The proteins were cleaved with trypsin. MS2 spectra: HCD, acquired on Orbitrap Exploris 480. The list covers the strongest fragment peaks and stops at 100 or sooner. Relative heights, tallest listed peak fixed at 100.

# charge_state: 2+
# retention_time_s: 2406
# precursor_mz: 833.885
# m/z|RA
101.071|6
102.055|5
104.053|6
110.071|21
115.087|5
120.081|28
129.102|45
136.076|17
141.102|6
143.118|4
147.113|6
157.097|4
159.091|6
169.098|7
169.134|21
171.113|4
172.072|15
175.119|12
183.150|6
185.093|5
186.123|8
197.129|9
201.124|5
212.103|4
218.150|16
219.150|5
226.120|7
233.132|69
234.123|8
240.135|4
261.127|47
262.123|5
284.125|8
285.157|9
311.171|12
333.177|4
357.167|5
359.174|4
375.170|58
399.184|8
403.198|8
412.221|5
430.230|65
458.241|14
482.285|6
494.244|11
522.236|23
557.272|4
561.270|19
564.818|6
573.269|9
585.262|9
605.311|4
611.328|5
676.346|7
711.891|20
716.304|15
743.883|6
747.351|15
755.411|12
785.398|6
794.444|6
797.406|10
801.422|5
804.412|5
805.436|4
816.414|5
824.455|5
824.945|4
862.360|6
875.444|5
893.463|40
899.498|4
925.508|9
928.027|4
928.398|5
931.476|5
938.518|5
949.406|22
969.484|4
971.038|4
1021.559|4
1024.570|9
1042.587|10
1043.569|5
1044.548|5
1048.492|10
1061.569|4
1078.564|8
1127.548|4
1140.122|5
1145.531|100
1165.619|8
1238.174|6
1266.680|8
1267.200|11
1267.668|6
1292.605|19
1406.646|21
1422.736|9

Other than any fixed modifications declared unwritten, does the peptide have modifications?
Yes, namely oxidation on M1.

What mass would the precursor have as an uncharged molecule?
M = (m/z − 1.00728) × 2 = 1665.755 Da.

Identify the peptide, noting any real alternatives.
M(+15.99)INFPVSDWMPDAK
Estimated probability: 99%
Could also be: n/a

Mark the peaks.
1145.531 (y10) | 233.132 (a2) | 430.230 (y4) | 375.170 (b3) | 261.127 (b2) | 129.102 (y1-H2O) | 120.081 (immonium F) | 522.236 (b4) | 949.406 (y8) | 1406.646 (y12) | 561.270 (y5) | 1292.605 (y11) | 218.150 (y2) | 747.351 (y6) | 716.304 (internal PVSDWM) | 458.241 (b4-CH4SO) | 311.171 (b3-CH4SO) | 494.244 (a4) | 573.269 (y10++) | 197.129 (b2-CH4SO) | 284.125 (internal PDA) | 159.091 (immonium W) | 147.113 (y1) | 104.053 (immonium M) | 412.221 (y4-H2O) | 201.124 (y2-NH3) | 333.177 (y3) | 359.174 (internal NFP)